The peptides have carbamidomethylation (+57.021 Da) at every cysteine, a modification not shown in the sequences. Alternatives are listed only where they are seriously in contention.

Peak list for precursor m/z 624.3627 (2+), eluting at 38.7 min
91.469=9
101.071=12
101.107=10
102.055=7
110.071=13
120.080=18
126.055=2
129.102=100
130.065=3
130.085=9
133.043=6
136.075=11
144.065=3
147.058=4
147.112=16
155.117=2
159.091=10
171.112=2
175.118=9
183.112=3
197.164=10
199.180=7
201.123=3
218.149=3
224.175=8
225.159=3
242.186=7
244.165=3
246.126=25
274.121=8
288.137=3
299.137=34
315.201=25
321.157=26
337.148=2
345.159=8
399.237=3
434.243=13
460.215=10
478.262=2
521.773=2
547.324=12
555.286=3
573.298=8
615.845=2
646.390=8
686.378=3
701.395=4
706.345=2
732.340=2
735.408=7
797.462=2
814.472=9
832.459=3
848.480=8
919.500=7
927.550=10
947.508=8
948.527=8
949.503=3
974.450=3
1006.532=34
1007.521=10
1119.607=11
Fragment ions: no ion series assigned
Interpretation: no reliable match
Measured neutral mass: 1246.711 Da

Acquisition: The sample comes from Homo sapiens. Experimental condition: material: urine; time: within 72 hours of birth; extract: MStern Blotting tryptic digest. For digestion, trypsin was used. The mass spectrometer used was Q Exactive, with HCD as the fragmentation method.